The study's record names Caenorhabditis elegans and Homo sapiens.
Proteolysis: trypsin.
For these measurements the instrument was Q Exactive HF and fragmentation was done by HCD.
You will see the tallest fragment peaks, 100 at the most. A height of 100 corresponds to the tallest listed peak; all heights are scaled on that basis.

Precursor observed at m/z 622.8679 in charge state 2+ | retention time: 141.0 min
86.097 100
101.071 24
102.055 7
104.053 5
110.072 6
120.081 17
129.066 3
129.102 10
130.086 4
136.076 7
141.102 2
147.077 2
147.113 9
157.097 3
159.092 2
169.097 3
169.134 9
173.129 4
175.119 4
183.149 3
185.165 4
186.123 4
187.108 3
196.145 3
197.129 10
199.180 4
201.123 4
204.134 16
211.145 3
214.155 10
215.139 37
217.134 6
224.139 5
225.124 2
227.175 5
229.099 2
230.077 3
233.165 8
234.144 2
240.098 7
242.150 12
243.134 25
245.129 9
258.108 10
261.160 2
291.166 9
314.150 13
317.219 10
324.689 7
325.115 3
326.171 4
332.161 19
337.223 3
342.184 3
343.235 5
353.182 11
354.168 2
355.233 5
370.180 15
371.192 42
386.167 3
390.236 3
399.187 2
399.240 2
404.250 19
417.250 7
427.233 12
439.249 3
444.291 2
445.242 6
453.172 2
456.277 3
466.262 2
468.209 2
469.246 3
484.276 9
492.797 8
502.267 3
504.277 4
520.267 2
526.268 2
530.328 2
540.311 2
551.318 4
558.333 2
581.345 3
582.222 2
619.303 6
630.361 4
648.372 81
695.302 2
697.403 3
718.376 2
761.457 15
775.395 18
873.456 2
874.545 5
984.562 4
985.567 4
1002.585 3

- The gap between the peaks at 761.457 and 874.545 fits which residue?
  A difference of 113.088 is observed; it matches leucine or isoleucine (L/I), residue mass 113.084.

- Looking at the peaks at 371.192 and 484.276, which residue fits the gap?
  Gap: 113.084 | Match: leucine or isoleucine (L/I) | Residue mass: 113.084

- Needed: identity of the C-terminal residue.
  Lysine, K.

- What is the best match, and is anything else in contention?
  #1 IEQLIPFSIGK - very high

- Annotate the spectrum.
  86.10: immonium L/I; 101.07: immonium Q; 102.06: immonium E; 120.08: immonium F; 129.10: y1-H2O; 130.09: y1-NH3; 147.11: y1; 173.13: int(SI-CO); 183.15: int(IP-CO); 186.12: y2-H2O; 187.11: y2-NH3; 199.18: int(LI-CO); 201.12: int(SI); 204.13: y2; 211.15: int(IP); 214.16: int(QL-CO); 215.14: a2; 217.13: int(PF-CO); 225.12: b2-H2O; 227.18: int(LI); 240.10: int(EQ-H2O); 242.15: int(QL); 243.13: b2; 245.13: int(PF); 258.11: int(EQ); 314.15: int(PFS-H2O); 317.22: y3; 324.69: y6^2; 332.16: int(PFS); 353.18: b3-H2O; 354.17: b3-NH3; 355.23: int(QLI); 371.19: b3; 404.25: y4; 445.24: int(IPFS); 466.26: b4-H2O; 484.28: b4; 492.80: y9-H2O^2; 502.27: int(PFSIG); 551.32: y5; 630.36: y6-H2O; 648.37: y6; 761.46: y7; 874.55: y8; 985.57: y9-NH3

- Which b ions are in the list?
  b2, b3 and b4.